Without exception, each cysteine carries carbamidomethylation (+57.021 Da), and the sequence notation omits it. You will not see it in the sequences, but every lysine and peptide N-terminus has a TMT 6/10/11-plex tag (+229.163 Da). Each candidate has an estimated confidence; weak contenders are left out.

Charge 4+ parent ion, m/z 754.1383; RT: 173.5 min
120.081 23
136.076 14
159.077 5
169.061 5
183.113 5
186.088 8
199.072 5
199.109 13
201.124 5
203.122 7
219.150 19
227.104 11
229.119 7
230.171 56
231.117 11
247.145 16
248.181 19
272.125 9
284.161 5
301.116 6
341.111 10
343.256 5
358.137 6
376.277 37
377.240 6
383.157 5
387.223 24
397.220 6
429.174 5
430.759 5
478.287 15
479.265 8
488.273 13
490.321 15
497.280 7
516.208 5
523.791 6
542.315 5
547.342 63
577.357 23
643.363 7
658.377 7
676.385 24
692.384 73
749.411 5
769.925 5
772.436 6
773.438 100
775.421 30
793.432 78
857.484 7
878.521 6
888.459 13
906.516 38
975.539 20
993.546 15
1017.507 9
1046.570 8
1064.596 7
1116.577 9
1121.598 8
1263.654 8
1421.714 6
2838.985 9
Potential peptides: {"FTVDTISAGQGDVMVFVEDPEGNK": 0.99}
PTMs: only the fixed ones
Theoretical neutral mass: 3012.5156 Da
Precursor error: +2.8 ppm
Intensity explained: 83%
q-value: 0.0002
Protein match: Filamin-B (FLNB, O75369)
Species: Homo sapiens
Ion assignments: imm. F 120.081, internal-SA 159.077, internal-TV-H2O 183.113, internal-GQ 186.088, internal-PE-CO 199.109, internal-TV 201.124, internal-VM-CO 203.122, internal-VF-CO 219.150, internal-PE 227.104, internal-VE 229.119, intact tag 230.171, internal-VM 231.117, internal-VF 247.145, internal-GDV 272.125, internal-QGD 301.116, internal-GQGD 358.137, y1 376.277, b1 377.240, y5^2 387.223, b2 478.287, y2 490.321, y3 547.342, b3 577.357, y4-H2O 658.377, y4 676.385, b4 692.384, y5 773.438, b5-H2O 775.421, b5 793.432, a6 878.521, y6 888.459, b6 906.516, b7-H2O 975.539, b7 993.546, y7 1017.507, b8-H2O 1046.570, b8 1064.596, y8 1116.577, b9 1121.598, y9 1263.654, b12 1421.714

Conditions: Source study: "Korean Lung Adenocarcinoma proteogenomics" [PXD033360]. Sample species: Homo sapiens. The sample: material: lung tissue; clinical group: never-smoker lung adenocarcinoma without EGFR or ALK alteration; extract: tryptic peptides, high-pH reversed-phase fraction, global proteome; fraction: 10. Digestion was done with trypsin. MS instrument: Q Exactive | fragmentation: HCD.